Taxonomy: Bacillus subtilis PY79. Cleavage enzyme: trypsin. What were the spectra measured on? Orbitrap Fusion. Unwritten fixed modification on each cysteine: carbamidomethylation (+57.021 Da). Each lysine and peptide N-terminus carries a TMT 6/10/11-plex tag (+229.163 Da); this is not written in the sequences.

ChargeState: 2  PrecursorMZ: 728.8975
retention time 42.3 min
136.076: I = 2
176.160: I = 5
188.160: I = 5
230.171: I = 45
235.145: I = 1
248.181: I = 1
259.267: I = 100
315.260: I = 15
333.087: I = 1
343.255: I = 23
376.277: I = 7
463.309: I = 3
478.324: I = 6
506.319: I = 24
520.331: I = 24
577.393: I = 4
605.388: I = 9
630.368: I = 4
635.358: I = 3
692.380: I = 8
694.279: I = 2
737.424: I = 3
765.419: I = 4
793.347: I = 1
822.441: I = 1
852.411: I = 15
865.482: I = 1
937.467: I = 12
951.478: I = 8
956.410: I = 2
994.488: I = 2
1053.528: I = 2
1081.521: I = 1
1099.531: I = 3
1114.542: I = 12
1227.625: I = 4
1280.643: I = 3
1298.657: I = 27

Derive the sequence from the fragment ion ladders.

The precursor is at m/z 728.8975, its charge is 2+, and its neutral mass is 1455.780 Da.

y series, read from the C-terminus, beginning at water plus a proton (19.018):
y1 376.277: +357.259 = K(+229.16)
y2 463.309: +87.032 = S
y3 520.331: +57.022 = G
y4 635.358: +115.027 = D
y5 692.380: +57.022 = G
y6 852.411: +160.031 = C(+57.02)
y7 951.478: +99.067 = V
y8 1114.542: +163.064 = Y
From the end of the y ladder to the whole peptide (MH+): 342.25 = L/I with the terminal +229.16

The b ladder begins at 1.007 (a proton) and is read from the N-terminus:
b1 343.255: +342.248 = L/I with the terminal +229.16
b2 506.319: +163.064 = Y
b3 605.388: +99.069 = V
b4 765.419: +160.031 = C(+57.02)
b5 822.441: +57.022 = G
b6 937.467: +115.026 = D
b7 994.488: +57.021 = G
b8 1081.521: +87.033 = S
Difference between MH+ less water and the last b ion: 357.26 = K(+229.16)

The spectrum matches LYVCGDGSK, whose calculated mass is 1455.780 Da. The ladders do not distinguish L from I.

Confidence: confident
Fragment ions: 376.277 y1, 463.309 y2, 520.331 y3, 635.358 y4, 692.380 y5, 852.411 y6, 951.478 y7, 1114.542 y8, 343.255 b1, 506.319 b2, 605.388 b3, 765.419 b4, 822.441 b5, 937.467 b6, 994.488 b7, 1081.521 b8, 315.260 a1, 478.324 a2, 577.393 a3, 737.424 a4, 1053.528 a8, 333.087 internal CGD, 136.076 imm. Y, 230.171 cleaved tag